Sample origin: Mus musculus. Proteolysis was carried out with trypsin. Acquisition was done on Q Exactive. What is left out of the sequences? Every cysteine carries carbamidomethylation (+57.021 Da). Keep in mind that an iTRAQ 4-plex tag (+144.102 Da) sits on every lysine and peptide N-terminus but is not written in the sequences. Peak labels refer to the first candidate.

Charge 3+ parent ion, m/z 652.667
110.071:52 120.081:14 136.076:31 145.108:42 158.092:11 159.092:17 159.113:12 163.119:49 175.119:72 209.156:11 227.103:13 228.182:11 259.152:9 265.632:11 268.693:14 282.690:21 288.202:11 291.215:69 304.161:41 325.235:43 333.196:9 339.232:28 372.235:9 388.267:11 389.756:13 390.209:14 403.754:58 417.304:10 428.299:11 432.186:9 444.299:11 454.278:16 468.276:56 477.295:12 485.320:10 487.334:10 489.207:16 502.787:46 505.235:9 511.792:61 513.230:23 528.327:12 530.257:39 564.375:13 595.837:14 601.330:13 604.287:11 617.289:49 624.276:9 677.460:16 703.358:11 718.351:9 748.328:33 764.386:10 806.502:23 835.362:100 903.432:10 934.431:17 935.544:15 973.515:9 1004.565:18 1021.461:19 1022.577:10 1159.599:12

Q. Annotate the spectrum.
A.
175.119,y1 +R
304.161,y2 +E
530.257,y4 +PE
265.632,y4^2+
617.289,y5 +S
748.328,y6 +M
835.362,y7 +S
934.431,y8 +V
1021.461,y9 +S
417.304,b1 +K
209.156,b1^2+
564.375,b2 +F
282.690,b2^2+
677.460,b3 +L
339.232,b3^2+
806.502,b4 +E
403.754,b4^2+
935.544,b5 +E
468.276,b5^2+
1022.577,b6 +S
511.792,b6^2+
158.092,y1-17
513.230,y4-17
1004.565,b6-18
502.787,b6-18^2+
595.837,b8-18^2+
227.103,internal-PE
120.081,immonium F
145.108,intact tag

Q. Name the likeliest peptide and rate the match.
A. KFLEESVSMSPEER
Confidence: confident, 99%
Could also be: none in contention

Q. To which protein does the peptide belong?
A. Ubiquitin carboxyl-terminal hydrolase isozyme L3 (Uchl3, Q9JKB1), residues 121 to 134; the same sequence is also encoded elsewhere (other genes: 1).